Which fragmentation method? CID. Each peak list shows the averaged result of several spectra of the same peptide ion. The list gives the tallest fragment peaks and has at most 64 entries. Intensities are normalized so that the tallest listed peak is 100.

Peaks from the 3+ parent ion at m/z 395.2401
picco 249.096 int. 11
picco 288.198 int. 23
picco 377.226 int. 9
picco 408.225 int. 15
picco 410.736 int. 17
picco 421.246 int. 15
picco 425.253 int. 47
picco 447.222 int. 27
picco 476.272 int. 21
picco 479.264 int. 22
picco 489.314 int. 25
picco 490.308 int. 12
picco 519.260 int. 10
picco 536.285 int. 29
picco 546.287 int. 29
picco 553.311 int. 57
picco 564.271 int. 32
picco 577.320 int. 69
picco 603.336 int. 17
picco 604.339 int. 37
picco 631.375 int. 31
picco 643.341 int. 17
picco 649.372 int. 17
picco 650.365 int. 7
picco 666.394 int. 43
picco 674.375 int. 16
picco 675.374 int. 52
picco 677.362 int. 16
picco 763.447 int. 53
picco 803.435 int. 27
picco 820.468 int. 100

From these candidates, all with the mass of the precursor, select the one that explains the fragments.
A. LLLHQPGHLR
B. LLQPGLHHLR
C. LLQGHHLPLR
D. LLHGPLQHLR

Answer: D (LLHGPLQHLR). Ion types: b and y; matched: 3 for A, 3 for B, 2 for C and 10 for D.

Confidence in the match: secure, 99%
Assignments: {"820.468": "y(7)", "553.311": "y(4)", "763.447": "y(6)", "425.253": "y(3)", "666.394": "y(5)", "631.375": "b(6)", "536.285": "y(4)-NH3", "803.435": "y(7)-NH3", "288.198": "y(2)", "479.264": "y(8)(2+)", "410.736": "y(7)(2+)", "649.372": "y(5)-NH3", "408.225": "y(3)-NH3", "421.246": "b(4)", "650.365": "y(5)-NH3 13C"}